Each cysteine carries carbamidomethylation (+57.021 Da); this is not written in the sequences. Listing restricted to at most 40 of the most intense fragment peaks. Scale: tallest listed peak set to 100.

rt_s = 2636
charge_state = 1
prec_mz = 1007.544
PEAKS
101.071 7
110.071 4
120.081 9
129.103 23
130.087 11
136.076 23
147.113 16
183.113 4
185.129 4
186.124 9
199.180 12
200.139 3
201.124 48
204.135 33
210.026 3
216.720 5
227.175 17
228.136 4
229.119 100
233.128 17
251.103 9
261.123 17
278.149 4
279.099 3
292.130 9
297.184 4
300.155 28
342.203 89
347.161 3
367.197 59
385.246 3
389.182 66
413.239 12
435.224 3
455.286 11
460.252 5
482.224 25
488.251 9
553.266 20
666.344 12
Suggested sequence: DLILADYGK
Estimated confidence: 99%
Alternatives: none
Modified residues: none | Theoretical neutral mass: 1006.5335 Da | Bond coverage: 7 of 8 | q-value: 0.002 | From protein: Pre-mRNA-processing-splicing factor 8 (Prpf8, Q99PV0) | Taxon: Mus musculus | Neutral mass: 1006.537 Da
Interpreted peaks:
147.113: y1
204.135: y2
367.197: y3
482.224: y4
553.266: y5
666.344: y6
229.119: b2
342.203: b3
455.286: b4
129.103: y1-18
186.124: y2-18
201.124: a2
185.129: LA internal
199.180: LI-28 internal
227.175: LI internal
251.103: DY-28 internal
279.099: DY internal
300.155: LAD internal
413.239: ILAD internal
136.076: imm(Y)

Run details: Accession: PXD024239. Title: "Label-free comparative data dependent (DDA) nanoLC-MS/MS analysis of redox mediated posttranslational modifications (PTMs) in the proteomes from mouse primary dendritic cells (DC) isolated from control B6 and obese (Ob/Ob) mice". Sample source (organism): Mus musculus. enzyme=trypsin. Source instrument: Q Exactive HF.